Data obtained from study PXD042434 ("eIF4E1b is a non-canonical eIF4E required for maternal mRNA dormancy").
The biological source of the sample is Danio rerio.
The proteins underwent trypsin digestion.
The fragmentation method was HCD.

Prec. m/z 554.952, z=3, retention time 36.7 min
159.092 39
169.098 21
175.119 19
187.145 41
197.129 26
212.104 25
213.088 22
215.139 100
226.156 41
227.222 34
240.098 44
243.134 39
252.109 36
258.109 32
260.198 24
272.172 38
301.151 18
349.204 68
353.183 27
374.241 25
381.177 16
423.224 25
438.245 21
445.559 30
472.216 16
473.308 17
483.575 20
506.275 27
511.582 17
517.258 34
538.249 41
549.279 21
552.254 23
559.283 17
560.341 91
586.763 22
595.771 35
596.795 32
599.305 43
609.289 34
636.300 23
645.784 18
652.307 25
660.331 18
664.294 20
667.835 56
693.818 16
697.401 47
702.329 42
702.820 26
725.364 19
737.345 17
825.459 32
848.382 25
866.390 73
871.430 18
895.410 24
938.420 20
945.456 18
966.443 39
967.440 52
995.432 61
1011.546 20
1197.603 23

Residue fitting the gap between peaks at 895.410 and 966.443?
The distance between the peaks is 71.033, which fits the residue mass of alanine (A), 71.037.

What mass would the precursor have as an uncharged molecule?
1661.834 Da, found by subtracting 1.00728 from the m/z and multiplying the difference by 3.

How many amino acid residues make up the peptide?
It contains 15 residues.

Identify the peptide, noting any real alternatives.
1. LTNHGEWGAHSVNLK	99%

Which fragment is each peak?
260.198 y2+, 374.241 y3+, 473.308 y4+, 560.341 y5+, 697.401 y6+, 349.204 y6++, 825.459 y8+, 1011.546 y9+, 506.275 y9++, 1197.603 y11+, 599.305 y11++, 667.835 y12++, 445.559 y12+++, 483.575 y13+++, 517.258 y14+++, 215.139 b2+, 652.307 b6+, 895.410 b8+, 966.443 b9+, 552.254 b10++, 595.771 b11++, 702.329 b13++, 197.129 b2-H2O+, 586.763 b11-H2O++, 636.300 b12-H2O++, 693.818 b13-NH3++, 187.145 a2+, 549.279 precursor-NH3+++, 252.109 internal NH, 301.151 internal SVN, 159.092 imm W
Likely interfering peptide: IEEQADFEK (2+), giving 243.134 b2+, 423.224 y3+, 538.249 y4+, 609.289 y5+, 737.345 y6+, 866.390 y7+, 995.432 y8+